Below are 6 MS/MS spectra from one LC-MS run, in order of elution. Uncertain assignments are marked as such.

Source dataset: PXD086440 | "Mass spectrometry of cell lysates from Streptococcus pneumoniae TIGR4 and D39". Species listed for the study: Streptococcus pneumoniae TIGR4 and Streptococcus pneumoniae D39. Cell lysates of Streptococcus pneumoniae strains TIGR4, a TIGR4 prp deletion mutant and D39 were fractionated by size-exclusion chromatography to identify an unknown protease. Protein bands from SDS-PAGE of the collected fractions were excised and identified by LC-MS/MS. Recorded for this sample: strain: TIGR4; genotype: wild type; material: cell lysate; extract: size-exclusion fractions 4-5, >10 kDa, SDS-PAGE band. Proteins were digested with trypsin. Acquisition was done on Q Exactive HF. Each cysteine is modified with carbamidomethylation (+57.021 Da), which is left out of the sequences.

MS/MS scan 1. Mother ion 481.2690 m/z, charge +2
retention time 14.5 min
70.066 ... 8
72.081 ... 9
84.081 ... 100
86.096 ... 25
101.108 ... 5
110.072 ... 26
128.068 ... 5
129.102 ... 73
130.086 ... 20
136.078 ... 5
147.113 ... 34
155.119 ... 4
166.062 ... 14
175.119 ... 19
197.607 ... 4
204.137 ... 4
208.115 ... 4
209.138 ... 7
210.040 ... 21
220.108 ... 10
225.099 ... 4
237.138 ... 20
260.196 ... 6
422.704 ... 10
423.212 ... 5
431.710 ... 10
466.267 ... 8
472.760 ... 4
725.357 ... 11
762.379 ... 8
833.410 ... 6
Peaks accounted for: no ion series assigned
Top hit: unidentified
Neutral mass: 960.523 Da

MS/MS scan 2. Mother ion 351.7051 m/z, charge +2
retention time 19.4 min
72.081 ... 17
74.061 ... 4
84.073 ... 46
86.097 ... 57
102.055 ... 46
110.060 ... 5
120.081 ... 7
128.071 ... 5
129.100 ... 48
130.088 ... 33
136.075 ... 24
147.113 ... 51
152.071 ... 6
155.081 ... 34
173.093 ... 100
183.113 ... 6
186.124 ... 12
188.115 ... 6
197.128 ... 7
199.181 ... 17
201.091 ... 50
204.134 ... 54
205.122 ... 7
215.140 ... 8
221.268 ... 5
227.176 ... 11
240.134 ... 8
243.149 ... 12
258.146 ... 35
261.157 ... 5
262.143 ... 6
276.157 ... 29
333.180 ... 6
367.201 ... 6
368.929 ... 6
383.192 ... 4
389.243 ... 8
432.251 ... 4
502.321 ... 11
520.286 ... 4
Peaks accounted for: no ion series assigned
Top hit: unidentified
Neutral mass: 701.396 Da

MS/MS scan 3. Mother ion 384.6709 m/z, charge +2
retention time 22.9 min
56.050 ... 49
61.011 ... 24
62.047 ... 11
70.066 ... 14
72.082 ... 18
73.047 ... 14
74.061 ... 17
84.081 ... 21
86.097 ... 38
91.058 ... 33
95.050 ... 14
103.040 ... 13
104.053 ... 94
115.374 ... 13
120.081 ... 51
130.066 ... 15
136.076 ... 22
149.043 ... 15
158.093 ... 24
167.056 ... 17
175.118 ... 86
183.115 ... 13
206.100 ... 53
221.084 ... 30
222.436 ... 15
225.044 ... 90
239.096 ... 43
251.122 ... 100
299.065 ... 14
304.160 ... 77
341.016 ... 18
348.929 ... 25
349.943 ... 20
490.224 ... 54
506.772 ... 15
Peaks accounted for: no ion series assigned
Top hit: no reliable match
Neutral mass: 767.327 Da

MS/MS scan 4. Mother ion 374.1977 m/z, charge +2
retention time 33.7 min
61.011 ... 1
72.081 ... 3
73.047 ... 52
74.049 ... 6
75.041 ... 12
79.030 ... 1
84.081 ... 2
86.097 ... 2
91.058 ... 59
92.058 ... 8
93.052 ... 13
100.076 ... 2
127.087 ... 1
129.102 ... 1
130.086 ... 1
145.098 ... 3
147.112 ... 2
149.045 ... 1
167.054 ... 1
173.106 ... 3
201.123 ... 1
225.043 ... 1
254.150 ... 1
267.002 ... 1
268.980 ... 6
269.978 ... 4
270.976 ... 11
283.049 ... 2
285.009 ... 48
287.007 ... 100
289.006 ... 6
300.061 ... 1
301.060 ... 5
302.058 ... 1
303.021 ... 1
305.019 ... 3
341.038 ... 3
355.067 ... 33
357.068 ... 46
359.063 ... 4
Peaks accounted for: no ion series assigned
Top hit: none found
Neutral mass: 746.381 Da

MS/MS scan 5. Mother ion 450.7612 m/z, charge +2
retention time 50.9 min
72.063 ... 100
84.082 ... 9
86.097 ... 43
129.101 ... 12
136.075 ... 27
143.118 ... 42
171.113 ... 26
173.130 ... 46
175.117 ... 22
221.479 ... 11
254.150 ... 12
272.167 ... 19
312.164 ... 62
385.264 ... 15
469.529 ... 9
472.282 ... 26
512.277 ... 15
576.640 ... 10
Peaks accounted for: no ion series assigned
Top hit: none found
Neutral mass: 899.508 Da

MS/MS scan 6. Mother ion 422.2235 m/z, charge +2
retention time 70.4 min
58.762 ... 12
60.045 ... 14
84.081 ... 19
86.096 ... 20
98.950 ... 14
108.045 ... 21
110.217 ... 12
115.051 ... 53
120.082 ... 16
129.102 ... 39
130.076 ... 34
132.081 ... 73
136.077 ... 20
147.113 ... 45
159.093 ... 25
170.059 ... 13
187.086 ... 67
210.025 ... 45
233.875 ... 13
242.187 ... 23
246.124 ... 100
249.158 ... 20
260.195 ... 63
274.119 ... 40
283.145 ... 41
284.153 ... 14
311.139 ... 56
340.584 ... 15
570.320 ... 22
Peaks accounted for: no ion series assigned
Top hit: unassigned
Neutral mass: 842.432 Da